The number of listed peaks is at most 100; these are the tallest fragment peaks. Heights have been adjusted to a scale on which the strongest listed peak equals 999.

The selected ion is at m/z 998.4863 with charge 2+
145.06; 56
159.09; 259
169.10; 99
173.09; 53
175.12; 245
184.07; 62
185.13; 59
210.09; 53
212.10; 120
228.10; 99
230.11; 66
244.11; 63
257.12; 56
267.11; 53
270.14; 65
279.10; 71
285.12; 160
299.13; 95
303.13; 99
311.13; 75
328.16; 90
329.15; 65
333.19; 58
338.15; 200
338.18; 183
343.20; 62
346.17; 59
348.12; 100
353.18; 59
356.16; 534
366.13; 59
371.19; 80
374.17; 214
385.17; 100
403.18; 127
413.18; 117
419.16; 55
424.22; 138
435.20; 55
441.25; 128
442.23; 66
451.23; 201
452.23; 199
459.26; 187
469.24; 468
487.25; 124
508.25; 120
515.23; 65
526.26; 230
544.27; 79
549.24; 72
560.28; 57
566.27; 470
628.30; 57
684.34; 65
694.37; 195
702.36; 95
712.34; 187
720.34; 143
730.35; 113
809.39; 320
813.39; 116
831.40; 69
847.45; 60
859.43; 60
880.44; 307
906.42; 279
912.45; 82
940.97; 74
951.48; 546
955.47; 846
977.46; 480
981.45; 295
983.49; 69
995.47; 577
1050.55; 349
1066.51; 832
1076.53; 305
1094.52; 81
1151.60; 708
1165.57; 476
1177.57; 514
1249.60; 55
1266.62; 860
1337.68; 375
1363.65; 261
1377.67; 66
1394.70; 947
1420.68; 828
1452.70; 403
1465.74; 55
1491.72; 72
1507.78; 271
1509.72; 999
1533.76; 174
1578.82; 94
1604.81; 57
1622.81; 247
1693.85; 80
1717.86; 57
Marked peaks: 175.12 -> y1+ +R, 338.18 -> y2+ +Y, 452.23 -> y3+ +N, 566.27 -> y4+ +N, 694.37 -> y5+ +K, 880.44 -> y6+ +W, 951.48 -> y7+ +A, 1050.55 -> y8+ +V, 1151.60 -> y9+ +T, 1337.68 -> y10+ +W, 1394.70 -> y11+ +G, 1507.78 -> y12+ +L, 1578.82 -> y13+ +A, 912.45 -> y16++ +SGT, 940.97 -> y17++ +G, 435.20 -> y3-NH3+, 549.24 -> y4-NH3+, 1377.67 -> y11-NH3+, 145.06 -> a2+, 212.10 -> int. GTA-H2O, 230.11 -> int. GTA, 303.13 -> int. GSGT, 343.20 -> int. GTAL, 159.09 -> immonium W
Putative peptide: DGSGTALGWTVAWKNNYR
Reliability: almost certain
Mods: none
Theoretical neutral mass: 1994.9599 Da
Precursor mass error: -0.9 ppm
Intensity explained: 28%
Bonds covered: 15 of 17
From protein: Streptavidin (P22629)
Measured neutral mass: 1994.958 Da
Specificity: one end was not made by the enzyme
Stretches of unproven order: S3-T5

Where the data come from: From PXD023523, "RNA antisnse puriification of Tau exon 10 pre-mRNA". Source organism: Homo sapiens. Proteolytic enzyme: trypsin. Acquisition details: instrument Q Exactive HF, fragmentation HCD.